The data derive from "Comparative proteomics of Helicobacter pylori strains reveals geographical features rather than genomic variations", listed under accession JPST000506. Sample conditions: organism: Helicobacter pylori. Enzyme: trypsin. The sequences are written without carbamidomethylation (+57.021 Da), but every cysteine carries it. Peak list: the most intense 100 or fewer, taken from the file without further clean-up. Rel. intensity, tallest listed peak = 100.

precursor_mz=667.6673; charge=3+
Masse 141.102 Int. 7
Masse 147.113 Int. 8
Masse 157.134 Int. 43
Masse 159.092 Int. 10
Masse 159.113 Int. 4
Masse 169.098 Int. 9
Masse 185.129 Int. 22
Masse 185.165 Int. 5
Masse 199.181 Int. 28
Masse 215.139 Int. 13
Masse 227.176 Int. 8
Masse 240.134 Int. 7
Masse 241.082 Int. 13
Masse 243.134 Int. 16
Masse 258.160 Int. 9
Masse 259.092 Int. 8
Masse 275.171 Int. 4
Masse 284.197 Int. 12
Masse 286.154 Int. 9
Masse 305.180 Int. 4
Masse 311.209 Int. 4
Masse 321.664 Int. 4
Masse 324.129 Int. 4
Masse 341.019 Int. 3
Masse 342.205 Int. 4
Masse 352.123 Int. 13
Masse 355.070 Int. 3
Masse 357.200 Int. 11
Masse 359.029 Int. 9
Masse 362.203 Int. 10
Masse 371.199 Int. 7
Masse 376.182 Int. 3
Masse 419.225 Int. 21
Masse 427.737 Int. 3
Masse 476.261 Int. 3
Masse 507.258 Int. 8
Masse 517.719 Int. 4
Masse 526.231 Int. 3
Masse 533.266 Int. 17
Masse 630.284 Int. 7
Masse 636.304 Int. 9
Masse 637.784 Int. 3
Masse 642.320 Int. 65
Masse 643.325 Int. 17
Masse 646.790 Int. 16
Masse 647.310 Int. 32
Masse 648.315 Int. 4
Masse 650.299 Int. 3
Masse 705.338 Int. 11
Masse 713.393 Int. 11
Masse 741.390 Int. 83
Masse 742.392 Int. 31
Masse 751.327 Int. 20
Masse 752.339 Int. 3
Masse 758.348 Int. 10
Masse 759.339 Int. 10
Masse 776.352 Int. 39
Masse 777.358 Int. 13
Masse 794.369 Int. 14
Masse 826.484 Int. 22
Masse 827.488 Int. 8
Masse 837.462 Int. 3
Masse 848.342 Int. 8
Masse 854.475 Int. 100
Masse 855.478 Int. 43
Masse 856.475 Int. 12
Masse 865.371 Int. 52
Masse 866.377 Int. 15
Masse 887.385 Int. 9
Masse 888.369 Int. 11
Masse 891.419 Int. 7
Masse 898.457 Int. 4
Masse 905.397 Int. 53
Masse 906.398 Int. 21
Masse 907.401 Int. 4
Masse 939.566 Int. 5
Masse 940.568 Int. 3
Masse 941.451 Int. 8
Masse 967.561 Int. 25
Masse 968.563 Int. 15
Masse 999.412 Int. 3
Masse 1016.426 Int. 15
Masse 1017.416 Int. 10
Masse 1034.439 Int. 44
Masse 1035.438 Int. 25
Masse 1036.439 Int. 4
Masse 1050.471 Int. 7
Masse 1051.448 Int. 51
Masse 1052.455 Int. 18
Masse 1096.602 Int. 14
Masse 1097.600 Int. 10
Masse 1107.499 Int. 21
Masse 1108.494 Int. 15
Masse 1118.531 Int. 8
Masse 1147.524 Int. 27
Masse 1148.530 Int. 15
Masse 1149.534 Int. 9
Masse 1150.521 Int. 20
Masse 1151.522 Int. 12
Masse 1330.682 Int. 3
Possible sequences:
1. ERLNEVILEEENNGGGTK: 99%
Elemental formula: C82H137N25O33; Monoisotopic mass: 1999.9811 Da; Precursor error: -0.5 ppm; Bonds covered: 13 of 17; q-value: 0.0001; Order taken from the database: E1-R2, L3-E5, G16-T17
Ions assigned: {"147.113": "y1", "199.181": "internal IL-CO", "215.139": "internal LE-CO", "227.176": "internal IL", "241.082": "internal EE-H2O", "243.134": "internal LE", "258.160": "a2", "259.092": "internal EE", "286.154": "b2", "305.180": "y3", "321.664": "b5^2", "342.205": "internal EVI", "362.203": "y4", "371.199": "b6^2", "419.225": "y5", "427.737": "b7^2", "517.719": "y10^2", "533.266": "y6", "630.284": "y7-NH3", "642.320": "b5", "643.325": "b5 M+1", "647.310": "y7", "648.315": "y7 M+1", "713.393": "a6", "741.390": "b6", "742.392": "b6 M+1", "758.348": "y8-H2O", "776.352": "y8", "777.358": "y8 M+1", "826.484": "a7", "827.488": "a7 M+1", "854.475": "b7", "855.478": "b7 M+1", "856.475": "b7 M+2", "887.385": "y9-H2O", "888.369": "y9-NH3", "905.397": "y9", "906.398": "y9 M+1", "907.401": "y9 M+2", "939.566": "a8", "940.568": "a8 M+1", "967.561": "b8", "968.563": "b8 M+1", "1016.426": "y10-H2O", "1017.416": "y10-NH3", "1034.439": "y10", "1035.438": "y10 M+1", "1036.439": "y10 M+2", "1096.602": "b9", "1097.600": "b9 M+1", "1147.524": "y11", "1148.530": "y11 M+1", "1149.534": "y11 M+2"}